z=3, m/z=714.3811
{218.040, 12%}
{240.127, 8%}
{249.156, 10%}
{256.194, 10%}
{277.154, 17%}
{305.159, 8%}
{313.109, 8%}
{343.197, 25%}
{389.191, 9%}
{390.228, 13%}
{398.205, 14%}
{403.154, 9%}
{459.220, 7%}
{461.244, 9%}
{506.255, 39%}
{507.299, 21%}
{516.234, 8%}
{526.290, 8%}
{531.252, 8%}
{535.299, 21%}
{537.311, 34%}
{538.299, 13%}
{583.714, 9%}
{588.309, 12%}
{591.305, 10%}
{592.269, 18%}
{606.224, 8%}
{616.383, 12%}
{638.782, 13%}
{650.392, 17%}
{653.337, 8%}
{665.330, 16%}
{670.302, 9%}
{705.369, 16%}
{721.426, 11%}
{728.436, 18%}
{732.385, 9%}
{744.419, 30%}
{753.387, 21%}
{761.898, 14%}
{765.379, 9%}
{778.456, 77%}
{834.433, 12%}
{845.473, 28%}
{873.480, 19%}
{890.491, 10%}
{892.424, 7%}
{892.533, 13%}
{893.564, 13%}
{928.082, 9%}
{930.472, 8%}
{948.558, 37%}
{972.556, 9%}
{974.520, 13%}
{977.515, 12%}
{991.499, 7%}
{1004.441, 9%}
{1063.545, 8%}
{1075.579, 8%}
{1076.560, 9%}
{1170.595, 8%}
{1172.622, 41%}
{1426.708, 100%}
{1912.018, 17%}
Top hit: TQIYLQSSSGQGIGAIGVHPK
Certainty: confident, 99%
Modifications: none
Elemental formula: C94H153N27O30
Error: -2.9 ppm
Bonds covered: 10 of 20
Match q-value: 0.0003
Protein: Cilia- and flagella-associated protein 44 (Cfap44, E9Q5M6)
Position in protein: 162-182
Protein's organism: Mus musculus
Observed mass: 2140.121 Da
Order taken from the database: T1-Q2, Q6-S7, S8-Q11, G12-I13, G17-K21
Peak labels:
537.311 → y5
650.392 → y6
721.426 → y7
778.456 → y8
948.558 → y10
761.898 → y16 2+
1912.018 → y19
343.197 → b3
506.255 → b4
834.433 → b7
753.387 → y16-NH3 2+

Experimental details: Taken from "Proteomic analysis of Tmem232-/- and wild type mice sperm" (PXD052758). The origin of the sample is Mus musculus. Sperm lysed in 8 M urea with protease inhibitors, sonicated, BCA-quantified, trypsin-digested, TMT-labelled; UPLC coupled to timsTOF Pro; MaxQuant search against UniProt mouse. Sample details: material: sperm from caudal epididymis; time: 8 weeks old; multiplexed genotypes: Tmem232 knockout and wild type. Proteins were digested with trypsin. Note that the instrument was timsTOF Pro. Fragments with a clear isotope pattern were recalculated as singly charged ions.